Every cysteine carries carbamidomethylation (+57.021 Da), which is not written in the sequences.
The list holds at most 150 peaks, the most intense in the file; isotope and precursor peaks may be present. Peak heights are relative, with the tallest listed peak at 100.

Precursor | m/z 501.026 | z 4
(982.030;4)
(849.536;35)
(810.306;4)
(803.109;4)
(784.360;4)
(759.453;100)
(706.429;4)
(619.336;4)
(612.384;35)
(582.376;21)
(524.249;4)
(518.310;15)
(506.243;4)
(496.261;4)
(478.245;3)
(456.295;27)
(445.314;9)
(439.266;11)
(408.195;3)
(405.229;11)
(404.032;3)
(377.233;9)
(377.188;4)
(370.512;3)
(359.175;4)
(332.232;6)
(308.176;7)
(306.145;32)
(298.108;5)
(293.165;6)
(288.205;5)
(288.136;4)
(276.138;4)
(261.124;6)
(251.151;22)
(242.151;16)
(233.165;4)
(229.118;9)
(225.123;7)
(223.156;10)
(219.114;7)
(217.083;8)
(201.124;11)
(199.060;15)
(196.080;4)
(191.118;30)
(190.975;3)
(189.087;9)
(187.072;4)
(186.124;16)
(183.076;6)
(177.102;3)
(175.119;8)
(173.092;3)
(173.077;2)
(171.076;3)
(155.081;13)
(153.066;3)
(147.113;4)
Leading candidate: AFTGFIVEADTPGIHIGKK
ID confidence: high
Elemental formula: C93H145N23O26
Intensity explained: 33%
Bonds covered: 8 of 18
From protein: Medium-chain specific acyl-CoA dehydrogenase, mitochondrial (Acadm, P45952)
Taxon: Mus musculus
Explained peaks: 147.113 (y_1+), 191.118 (a_2+), 219.114 (b_2+), 288.136 (internal FTG-H2O), 306.145 (internal FTG), 308.176 (internal GIH), 332.232 (y_3+), 359.175 (b_4-H2O+), 377.188 (b_4+), 405.229 (internal PGIH), 445.314 (y_4+), 496.261 (a_5+), 506.243 (b_5-H2O+), 518.310 (internal PGIHI), 524.249 (b_5+), 582.376 (y_5+), 619.336 (b_6-H2O+), 849.536 (y_8+)

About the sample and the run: The material is from Mus musculus. The sample: material: heart mitochondria; extract: digitonin, BN-PAGE gel slices. The proteins were cleaved with trypsin. These spectra were measured on Q Exactive. Note that fragments of known charge are reported as if singly charged.